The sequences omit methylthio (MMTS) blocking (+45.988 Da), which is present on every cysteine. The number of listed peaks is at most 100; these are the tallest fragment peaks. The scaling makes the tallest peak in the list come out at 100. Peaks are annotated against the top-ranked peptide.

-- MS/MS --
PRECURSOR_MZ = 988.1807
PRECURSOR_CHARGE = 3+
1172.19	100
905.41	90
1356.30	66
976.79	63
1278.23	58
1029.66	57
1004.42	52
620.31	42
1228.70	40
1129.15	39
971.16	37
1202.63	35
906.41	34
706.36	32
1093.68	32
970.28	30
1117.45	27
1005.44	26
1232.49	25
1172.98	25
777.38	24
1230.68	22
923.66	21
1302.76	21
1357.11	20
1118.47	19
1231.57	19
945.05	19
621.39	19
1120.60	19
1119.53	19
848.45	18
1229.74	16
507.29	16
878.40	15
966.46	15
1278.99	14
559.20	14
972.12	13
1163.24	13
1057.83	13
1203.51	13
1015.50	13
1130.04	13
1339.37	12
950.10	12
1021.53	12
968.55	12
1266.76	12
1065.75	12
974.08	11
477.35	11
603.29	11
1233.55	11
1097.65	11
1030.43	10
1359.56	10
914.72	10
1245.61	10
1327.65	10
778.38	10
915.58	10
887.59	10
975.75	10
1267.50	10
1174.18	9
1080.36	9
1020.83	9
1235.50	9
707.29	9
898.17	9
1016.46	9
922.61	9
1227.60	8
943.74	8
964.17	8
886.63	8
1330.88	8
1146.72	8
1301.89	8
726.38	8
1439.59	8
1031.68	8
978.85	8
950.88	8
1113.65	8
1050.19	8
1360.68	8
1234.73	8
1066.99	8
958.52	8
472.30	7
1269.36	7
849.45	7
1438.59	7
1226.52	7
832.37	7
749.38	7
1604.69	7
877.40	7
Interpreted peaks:
y6	559.20
y7	706.36
y8	777.38
y9	848.45
y10	905.41
y11	1004.42
y13	1245.61
y22³⁺	749.38
y23²⁺	1172.19
y24²⁺	1228.70
y25²⁺	1278.23
y26²⁺	1327.65
y27²⁺	1356.30
b5	507.29
b6	620.31
b8	832.37
b17²⁺	923.66
b19²⁺	1029.66
b21²⁺	1093.68
b22²⁺	1129.15
b23²⁺	1202.63
b25²⁺	1266.76
b27²⁺	1330.88
y13-H2O	1227.60
y25-H2O²⁺	1269.36
b6-NH3	603.29
b18-H2O²⁺	971.16
b6 isotope	621.39
y7 isotope	707.29
y8 isotope	778.38
y9 isotope	849.45
y10 isotope	906.41
y11 isotope	1005.44
Best match: NHGVVLPDANKEDTLNQLVGAAFGAAGQR
Match confidence: 99%
Mods: none
Molecular formula: C127H204N40O42
Monoisotopic mass: 2961.5057 Da
Precursor mass error: +4.9 ppm
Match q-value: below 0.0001
Protein match: Probable methylmalonate-semialdehyde/malonate-semialdehyde dehydrogenase [acylating], mitochondrial (BEMITA_LOCUS11322, A0A9P0G2U4)

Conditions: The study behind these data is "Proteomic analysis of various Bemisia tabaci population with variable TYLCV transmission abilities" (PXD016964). This one is from Bemisia tabaci. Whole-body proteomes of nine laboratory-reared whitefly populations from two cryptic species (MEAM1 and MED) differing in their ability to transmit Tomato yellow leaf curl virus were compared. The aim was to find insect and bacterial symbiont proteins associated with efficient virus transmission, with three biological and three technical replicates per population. The sample: material: whole adult insects; medium: cotton seedlings. Proteins were subjected to digestion with trypsin. MS/MS acquired on LTQ Orbitrap Velos. Fragment m/z values are accurate only to about 0.5.